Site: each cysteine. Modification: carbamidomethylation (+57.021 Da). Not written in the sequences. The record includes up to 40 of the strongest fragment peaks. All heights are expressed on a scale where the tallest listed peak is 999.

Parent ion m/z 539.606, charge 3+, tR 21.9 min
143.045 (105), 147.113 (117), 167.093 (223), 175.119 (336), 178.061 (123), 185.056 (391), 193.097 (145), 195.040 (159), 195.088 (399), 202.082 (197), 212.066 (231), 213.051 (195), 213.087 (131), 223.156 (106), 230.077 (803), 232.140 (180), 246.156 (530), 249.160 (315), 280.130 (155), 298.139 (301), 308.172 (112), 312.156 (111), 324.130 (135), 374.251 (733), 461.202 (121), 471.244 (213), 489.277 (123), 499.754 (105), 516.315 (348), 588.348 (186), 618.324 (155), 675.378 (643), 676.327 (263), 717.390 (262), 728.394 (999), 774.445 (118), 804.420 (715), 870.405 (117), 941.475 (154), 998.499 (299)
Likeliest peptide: DNIYIGHSVEDARK - very strong
Molecular formula: C69H109N21O24
Bond coverage: 9 of 13
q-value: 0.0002
Measured neutral mass: 1615.796 Da
Order not shown by the fragments: D1-N2, I3-I5, A12-R13
Peaks accounted for: 147.113 y1; 167.093 GH-CO internal; 195.088 GH internal; 202.082 a2; 212.066 b2-H2O; 213.051 b2-NH3; 230.077 b2; 308.172 IGH internal; 374.251 y3; 471.244 y8^2; 489.277 y4; 499.754 y9^2; 618.324 y5; 676.327 b6; 717.390 y6; 804.420 y7; 941.475 y8; 998.499 y9

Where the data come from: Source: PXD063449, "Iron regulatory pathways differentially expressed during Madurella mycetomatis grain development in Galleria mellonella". The sample was prepared from Madurella mycetomatis. Recorded for this sample: strain: MM55; material: mycelia; treatment: iron limitation; time: 7 days; medium: iron-deplete yeast nitrogen base with glucose and glutamine, pH 6.5; extract: SDS lysate, FASP tryptic digest. Enzyme: trypsin. How were the spectra acquired? On Q Exactive, using HCD.